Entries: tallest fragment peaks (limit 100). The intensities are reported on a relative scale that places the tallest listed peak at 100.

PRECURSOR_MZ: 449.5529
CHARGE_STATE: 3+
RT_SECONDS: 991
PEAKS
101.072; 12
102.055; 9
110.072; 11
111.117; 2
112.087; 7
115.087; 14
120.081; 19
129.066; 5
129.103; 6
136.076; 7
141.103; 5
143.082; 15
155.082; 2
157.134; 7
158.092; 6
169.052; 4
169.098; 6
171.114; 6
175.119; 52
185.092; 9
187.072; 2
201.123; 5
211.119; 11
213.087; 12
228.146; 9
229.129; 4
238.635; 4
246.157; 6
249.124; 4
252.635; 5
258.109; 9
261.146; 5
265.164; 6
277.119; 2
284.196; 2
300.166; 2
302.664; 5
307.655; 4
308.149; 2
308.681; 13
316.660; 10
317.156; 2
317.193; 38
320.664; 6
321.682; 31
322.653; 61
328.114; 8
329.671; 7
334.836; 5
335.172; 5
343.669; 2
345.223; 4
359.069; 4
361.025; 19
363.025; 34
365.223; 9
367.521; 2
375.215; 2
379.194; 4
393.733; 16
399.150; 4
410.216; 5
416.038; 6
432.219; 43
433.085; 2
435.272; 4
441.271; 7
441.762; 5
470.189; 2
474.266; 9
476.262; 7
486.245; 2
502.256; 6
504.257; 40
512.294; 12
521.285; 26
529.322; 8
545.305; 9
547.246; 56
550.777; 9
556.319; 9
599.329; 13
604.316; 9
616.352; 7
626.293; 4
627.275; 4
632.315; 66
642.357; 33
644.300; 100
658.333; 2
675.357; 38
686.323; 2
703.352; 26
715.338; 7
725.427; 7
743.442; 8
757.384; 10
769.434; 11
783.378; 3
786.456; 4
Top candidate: ARFEQAPDDAAR (confidence 99%)
Elemental formula: C56H87N19O20; Precursor mass error: -0.4 ppm; Matched intensity: 63%; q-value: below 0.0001; Source protein: Deoxyguanosinetriphosphate triphosphohydrolase (FRAAL2024, Q0RP60)
Labelled peaks:
101.072: immonium Q
102.055: immonium E
112.087: immonium R-NH3
115.087: AA-CO internal
120.081: immonium F
141.103: AP-CO internal
143.082: AA internal
158.092: y_1-NH3
169.098: AP internal
175.119: y_1
185.092: PD-CO internal
187.072: DA internal
211.119: b_2-NH3
213.087: PD internal
228.146: b_2
229.129: y_2-NH3
246.157: y_2
249.124: FE-CO internal
252.635: b_4^2+
258.109: EQ internal
277.119: FE internal
300.166: y_3-NH3
307.655: b_5-H2O^2+
308.149: b_5-NH3^2+
316.660: b_5^2+
317.193: y_3
322.653: y_6^2+
328.114: PDD internal
343.669: b_6-NH3^2+
375.215: b_3
399.150: APDD internal
432.219: y_4
470.189: PDDAA internal
476.262: a_4
486.245: b_4-H2O
504.257: b_4
547.246: y_5
604.316: a_5
626.293: y_6-H2O
627.275: y_6-NH3
632.315: b_5
644.300: y_6
675.357: a_6
686.323: b_6-NH3
703.352: b_6
715.338: y_7
783.378: b_7-NH3
Likely also present: LGISPTRR (2+), giving b_2 171.114, b_3 284.196, y_4 529.322, y_5 616.352, b_7 725.427, y_7 786.456

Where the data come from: The sample under study is from Frankia alni ACN14a. Sample details: strain: ACN14a. Protease: trypsin. The data come from Q Exactive.